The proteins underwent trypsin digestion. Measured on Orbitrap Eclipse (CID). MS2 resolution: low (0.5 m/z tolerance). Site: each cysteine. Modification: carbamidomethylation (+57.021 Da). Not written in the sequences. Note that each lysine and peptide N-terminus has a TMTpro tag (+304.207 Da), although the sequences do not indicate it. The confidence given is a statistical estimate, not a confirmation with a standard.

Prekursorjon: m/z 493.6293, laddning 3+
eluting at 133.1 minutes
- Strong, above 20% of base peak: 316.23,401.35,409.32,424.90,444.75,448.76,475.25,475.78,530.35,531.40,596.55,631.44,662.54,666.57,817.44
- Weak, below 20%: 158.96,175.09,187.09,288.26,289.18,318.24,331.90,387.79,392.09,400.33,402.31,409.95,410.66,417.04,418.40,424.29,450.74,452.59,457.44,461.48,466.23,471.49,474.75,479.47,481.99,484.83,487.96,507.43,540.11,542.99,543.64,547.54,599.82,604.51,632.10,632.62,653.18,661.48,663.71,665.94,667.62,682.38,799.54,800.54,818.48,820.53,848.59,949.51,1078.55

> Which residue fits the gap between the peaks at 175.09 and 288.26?
That is a gap of 113.17, so it matches leucine or isoleucine (L/I) (residue mass 113.08).

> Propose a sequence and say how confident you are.
1. ILMWTELIR 0.99

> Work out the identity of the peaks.
531.40: b2+ or y8++, 662.54: b3+, 409.32: y6++, 631.44: y5+, 424.90: b4++, 530.35: y4+, 596.55: b7++, 401.35: y3+, 817.44: y6+, 475.78: b5++, 316.23: y5++, 848.59: b4+, 653.18: b8++, 288.26: y2+, 400.33: y6-H2O++, 663.71: b3+ M+1, 799.54: y6-H2O+, 331.90: b3++, 418.40: b1+, 540.11: b6++, 818.48: y6+ M+1, 474.75: y7++, 175.09: y1+, 1078.55: b6+, 402.31: y3+ M+1, 949.51: b5+, 800.54: y6-H2O+ M+1

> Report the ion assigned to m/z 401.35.
The peak at m/z 401.35 belongs to y3+, i.e. the last 3 residues (LIR), charge 1+.

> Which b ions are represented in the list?
b1, b3, b4, b5, b6, b7 and b8.

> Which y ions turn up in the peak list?
y1, y2, y3, y4, y5, y6 and y7.